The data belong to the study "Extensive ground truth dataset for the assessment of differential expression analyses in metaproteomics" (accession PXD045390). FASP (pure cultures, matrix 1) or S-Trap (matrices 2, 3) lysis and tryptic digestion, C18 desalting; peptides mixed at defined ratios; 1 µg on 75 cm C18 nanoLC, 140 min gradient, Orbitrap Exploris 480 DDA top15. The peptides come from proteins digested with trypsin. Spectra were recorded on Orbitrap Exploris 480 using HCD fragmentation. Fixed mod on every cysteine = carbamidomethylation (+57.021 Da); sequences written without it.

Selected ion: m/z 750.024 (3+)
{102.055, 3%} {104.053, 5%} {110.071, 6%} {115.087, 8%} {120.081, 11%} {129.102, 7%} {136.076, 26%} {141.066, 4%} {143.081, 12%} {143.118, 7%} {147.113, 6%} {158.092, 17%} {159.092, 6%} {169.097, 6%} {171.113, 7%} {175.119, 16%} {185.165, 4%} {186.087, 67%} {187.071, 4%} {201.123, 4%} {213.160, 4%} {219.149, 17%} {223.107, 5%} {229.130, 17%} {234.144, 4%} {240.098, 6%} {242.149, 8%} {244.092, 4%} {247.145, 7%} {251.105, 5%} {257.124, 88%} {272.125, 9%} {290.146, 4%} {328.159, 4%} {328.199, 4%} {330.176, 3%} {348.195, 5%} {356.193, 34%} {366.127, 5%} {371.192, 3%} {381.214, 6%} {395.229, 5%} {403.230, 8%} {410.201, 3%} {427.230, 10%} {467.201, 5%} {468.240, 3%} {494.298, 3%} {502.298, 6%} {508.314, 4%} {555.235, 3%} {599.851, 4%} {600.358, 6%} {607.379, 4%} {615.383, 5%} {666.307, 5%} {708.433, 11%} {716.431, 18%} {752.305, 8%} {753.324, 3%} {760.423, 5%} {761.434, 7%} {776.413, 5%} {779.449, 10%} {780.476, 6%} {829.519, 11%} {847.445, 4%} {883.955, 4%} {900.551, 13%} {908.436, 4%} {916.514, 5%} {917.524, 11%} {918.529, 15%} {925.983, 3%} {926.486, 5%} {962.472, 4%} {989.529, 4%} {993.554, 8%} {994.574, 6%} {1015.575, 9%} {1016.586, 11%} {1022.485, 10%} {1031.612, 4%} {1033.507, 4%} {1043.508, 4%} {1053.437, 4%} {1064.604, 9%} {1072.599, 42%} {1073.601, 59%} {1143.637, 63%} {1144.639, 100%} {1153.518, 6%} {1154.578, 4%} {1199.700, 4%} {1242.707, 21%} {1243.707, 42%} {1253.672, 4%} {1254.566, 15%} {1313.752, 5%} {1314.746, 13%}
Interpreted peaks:
147.113 y1 +K
395.229 y3 +FT
508.314 y4 +L
607.379 y5 +V
708.433 y6 +T
993.554 y9 +DVA
1064.604 y10 +A
186.087 b2 +AN
467.201 b5 +SGH
752.305 b8 +PGM
1053.437 b11 +PM(+15.99)G
129.102 y1-H2O
158.092 a2
104.053 immonium M
110.071 immonium H
120.081 immonium F
Match: ANSGHPGMPM(+15.99)GMADVATVLFTK, 0.55 or ANSGHPGMPMGM(+15.99)ADVATVLFTK, 0.30
Observed mass: 2247.050 Da
Likely interfering peptide: NAAVAGDAITLVLDR, 2+, precursor 749.92. Ions: y1 175.119, b3 257.124, y2 290.146, b4 356.193, y3 403.230, b5 427.230, y4 502.298, y5 615.383, y6 716.431, y7 829.519, y8 900.551, y9 1015.575, y10 1072.599, y11 1143.637, y12 1242.707, y13 1313.752